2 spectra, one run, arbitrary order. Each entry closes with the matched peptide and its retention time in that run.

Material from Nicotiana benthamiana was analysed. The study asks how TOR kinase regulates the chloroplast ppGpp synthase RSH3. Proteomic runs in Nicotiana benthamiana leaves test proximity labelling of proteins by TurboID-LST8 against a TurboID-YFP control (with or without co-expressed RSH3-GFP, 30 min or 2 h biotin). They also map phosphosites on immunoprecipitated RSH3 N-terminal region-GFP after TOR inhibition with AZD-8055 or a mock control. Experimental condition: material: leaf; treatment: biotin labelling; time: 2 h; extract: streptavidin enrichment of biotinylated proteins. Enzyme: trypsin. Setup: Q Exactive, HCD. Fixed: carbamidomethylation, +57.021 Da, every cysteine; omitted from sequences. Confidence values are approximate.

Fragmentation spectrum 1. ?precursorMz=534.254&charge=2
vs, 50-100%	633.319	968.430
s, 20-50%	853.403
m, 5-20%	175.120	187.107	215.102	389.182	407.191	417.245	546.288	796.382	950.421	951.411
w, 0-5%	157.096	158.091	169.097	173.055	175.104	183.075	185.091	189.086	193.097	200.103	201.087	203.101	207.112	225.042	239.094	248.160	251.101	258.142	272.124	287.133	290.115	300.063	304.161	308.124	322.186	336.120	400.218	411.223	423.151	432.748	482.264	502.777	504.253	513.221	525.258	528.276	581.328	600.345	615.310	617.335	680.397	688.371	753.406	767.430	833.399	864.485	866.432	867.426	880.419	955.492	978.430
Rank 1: VN(deam)GYSEIER - secure
What each peak is: 968.430 (y8), 633.319 (y5), 853.403 (y7), 796.382 (y6), 175.120 (y1), 546.288 (y4), 215.102 (b2), 417.245 (y3), 951.411 (y8-NH3), 950.421 (y8-H2O), 187.107 (a2), 272.124 (b3), 304.161 (y2), 308.124 (GYS internal), 336.120 (N(deam)GY internal), 290.115 (GYS-H2O internal), 158.091 (y1-NH3), 615.310 (y5-H2O), 528.276 (y4-H2O), 173.055 (N(deam)G internal), 287.133 (y2-NH3), 251.101 (YS internal), 400.218 (y3-NH3), 423.151 (N(deam)GYS internal)
tR = 17.3 min

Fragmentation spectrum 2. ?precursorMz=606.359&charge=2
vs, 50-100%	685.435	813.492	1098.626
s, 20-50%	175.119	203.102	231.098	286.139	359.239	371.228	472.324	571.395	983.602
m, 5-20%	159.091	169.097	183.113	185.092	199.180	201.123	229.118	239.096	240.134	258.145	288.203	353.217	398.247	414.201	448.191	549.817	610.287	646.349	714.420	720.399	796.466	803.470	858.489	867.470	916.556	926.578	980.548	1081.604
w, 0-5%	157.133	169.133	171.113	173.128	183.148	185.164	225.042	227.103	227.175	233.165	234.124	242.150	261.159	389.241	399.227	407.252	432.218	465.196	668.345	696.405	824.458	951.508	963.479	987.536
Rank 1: IN(deam)GIQNVLALR - secure
What each peak is: 813.492 (y7), 1098.626 (y10), 685.435 (y6), 472.324 (y4), 286.139 (b3), 983.602 (y9), 359.239 (y3), 175.119 (y1), 571.395 (y5), 371.228 (a4), 796.466 (y7-NH3), 258.145 (a3), 229.118 (b2), 926.578 (y8), 288.203 (y2), 1081.604 (y10-NH3), 201.123 (a2), 414.201 (N(deam)GIQ internal), 549.817 (y10(2+)), 242.150 (IQ internal), 171.113 (GI internal), 399.227 (b4), 407.252 (y7(2+))
tR = 35.4 min